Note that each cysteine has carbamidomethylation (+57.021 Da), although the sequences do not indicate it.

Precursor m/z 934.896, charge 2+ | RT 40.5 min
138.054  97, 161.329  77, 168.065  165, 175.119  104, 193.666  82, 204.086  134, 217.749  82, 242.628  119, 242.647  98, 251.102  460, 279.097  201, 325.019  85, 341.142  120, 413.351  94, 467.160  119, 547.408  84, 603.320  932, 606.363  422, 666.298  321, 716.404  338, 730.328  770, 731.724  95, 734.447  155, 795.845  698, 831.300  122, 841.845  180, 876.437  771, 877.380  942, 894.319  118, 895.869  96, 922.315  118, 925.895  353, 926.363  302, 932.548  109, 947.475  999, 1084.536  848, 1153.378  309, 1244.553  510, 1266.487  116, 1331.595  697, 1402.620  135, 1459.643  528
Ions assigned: 175.119 y1; 603.320 y6; 716.404 y7; 876.437 y8; 947.475 y9; 1084.536 y10; 1244.553 y11; 1331.595 y12; 666.298 y12(2+); 1402.620 y13; 1459.643 y14; 730.328 y14(2+); 795.845 y15(2+); 877.380 y16(2+); 279.097 b2; 467.160 b4; 922.315 b8; 1153.378 b10; 1266.487 b11; 251.102 a2; 894.319 a8; 925.895 parent-H2O(2+)
Leading candidate: DYMGASCHACIGGTNVR (almost certain)
Modifications: only the fixed ones
Bond coverage: 12 of 16
Precursor neutral mass: 1867.777 Da
Stretches of unproven order: G12-V16

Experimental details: The origin of the sample is Homo sapiens. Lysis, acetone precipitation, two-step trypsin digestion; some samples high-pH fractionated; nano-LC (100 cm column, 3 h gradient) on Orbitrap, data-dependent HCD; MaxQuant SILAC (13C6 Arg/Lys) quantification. Sample details: strain: HCA2-hTert; material: primary fibroblasts; genotype: wild type; treatment: heavy SILAC labeling (13C6 Arg, 13C6 Lys); time: 4 days of labeling; medium: SILAC MEM with 15% dialyzed FBS; setting: confluent quiescent culture; fraction: 4. Ion dissociation was performed by HCD.